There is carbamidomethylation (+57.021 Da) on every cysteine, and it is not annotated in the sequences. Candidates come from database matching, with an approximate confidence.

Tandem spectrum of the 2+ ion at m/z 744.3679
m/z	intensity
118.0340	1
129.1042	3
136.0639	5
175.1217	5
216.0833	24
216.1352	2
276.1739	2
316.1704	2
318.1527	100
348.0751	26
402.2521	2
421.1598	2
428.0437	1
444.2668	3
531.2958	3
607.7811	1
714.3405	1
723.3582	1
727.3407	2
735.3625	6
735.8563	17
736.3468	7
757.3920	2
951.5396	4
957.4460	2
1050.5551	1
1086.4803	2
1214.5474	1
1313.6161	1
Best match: CPYGPRPEEQVR (confidence 99%)
Calculated mass: 1486.6987 Da
Error: +15.1 ppm
Explained intensity: 20%
Order not fixed by the main ion series: C1-Y3, G4-R6, P7-E8
Fragment ions:
mz,ion
175.1217,y1+
402.2521,y3+
421.1598,b3+
531.2958,y4+
607.7811,b10++
735.3625,parent-H2O++
735.8563,parent-NH3++
757.3920,y6+
957.4460,b8+
1050.5551,y9-NH3+
1086.4803,b9+
1214.5474,b10+
1313.6161,b11+

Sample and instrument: Recorded for this sample: material: bacterial cells; medium: meat simulation medium; time: exponential growth phase. Cleavage enzyme: trypsin. Setup: Q Exactive HF-X, HCD.